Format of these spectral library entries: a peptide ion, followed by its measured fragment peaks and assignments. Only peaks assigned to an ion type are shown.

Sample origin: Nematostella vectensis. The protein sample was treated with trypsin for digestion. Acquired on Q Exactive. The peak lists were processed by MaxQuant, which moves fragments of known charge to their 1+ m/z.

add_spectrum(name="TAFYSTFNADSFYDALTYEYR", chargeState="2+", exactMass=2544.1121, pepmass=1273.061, masses=[175.12, 251.10, 283.14, 311.14, 320.16, 338.18, 363.17, 380.16, 398.17, 455.23, 465.21, 467.23, 483.23, 552.25, 570.25, 612.28, 630.29, 653.29, 731.34, 800.36, 844.42, 915.46, 1003.45, 1030.48, 1193.55, 1340.61, 1427.64, 1524.68, 1542.68, 1613.71, 1727.76, 1874.84, 1975.86, 2062.92], heights=[16, 3, 14, 10, 55, 34, 4, 3, 5, 6, 3, 24, 12, 5, 3, 3, 42, 7, 72, 3, 33, 67, 11, 34, 65, 36, 90, 4, 100, 33, 47, 51, 27, 20], assignment=["y1", "int YS", "int FY-CO", "int FY", "b3", "y2", "int TFN", "int FYS-H2O", "int FYS", "a4", "b4-H2O", "y3", "b4", "b5-H2O", "b5", "y4-H2O", "y4", "b6-H2O", "y5", "b7-H2O", "y6", "y7", "b9", "y8", "y9", "y10", "y11", "y12-H2O", "y12", "y13", "y14", "y15", "y16", "y17"])
Chance of being right: 99%